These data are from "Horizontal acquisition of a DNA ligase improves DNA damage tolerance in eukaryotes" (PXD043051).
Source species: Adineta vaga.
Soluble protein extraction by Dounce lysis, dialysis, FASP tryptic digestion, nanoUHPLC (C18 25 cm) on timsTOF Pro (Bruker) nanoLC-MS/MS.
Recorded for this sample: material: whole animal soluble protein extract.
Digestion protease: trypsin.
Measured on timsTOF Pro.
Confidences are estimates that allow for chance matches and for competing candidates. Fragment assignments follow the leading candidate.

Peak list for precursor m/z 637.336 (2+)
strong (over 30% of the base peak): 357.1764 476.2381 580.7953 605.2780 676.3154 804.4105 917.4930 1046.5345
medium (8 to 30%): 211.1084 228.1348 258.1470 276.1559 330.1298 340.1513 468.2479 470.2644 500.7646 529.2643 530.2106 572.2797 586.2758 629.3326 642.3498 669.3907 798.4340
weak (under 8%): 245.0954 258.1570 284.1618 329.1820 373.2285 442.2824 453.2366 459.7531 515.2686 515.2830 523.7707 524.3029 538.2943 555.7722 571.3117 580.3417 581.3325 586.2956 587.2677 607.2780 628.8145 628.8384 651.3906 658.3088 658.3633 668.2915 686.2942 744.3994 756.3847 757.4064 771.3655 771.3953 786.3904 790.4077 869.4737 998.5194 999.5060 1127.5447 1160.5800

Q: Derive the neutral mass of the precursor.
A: By the relation M = (m/z − 1.00728) × 2, M is 1272.657 Da.

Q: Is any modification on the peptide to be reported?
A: No modification to report.

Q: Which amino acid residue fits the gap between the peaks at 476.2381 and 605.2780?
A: The match is glutamate (E): gap 129.0399, residue mass 129.0426.

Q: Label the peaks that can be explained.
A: 276.16: y2 +EK, 476.24: y4 +AE, 605.28: y5 +E, 676.32: y6 +A, 804.41: y7 +K, 917.49: y8 +L, 1046.53: y9 +E, 523.77: y9^2, 1160.58: y10 +N, 580.80: y10^2, 228.13: b2 +LN, 357.18: b3 +E, 470.26: b4 +L, 669.39: b6 +KA, 798.43: b7 +E, 869.47: b8 +A, 998.52: b9 +E, 1127.54: b10 +E, 258.15: y2-H2O, 587.27: y5-H2O, 658.31: y6-H2O, 786.39: y7-H2O, 572.28: y10-NH3^2, 211.11: b2-NH3, 340.15: b3-NH3, 453.24: b4-NH3, 580.34: b5-H2O, 581.33: b5-NH3, 651.39: b6-H2O, 555.77: b10-NH3^2, 329.18: a3, 628.81: p-NH3^2, 330.13: internal EAE

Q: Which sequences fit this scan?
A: LNELKAEAEEK (confidence 99%)

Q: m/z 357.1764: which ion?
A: Ion: b3. m/z: 357.1764. Corresponds to the first 3 residues (LNE), charge 1+.

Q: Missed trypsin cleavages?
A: Number missed: 1, directly after K5.

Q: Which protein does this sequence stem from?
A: Coiled-coil domain-containing protein 151 (EDS130_LOCUS13410, A0A814A8K1, Adineta ricciae), residues 268 to 278; number of other genes with the same peptide: 1.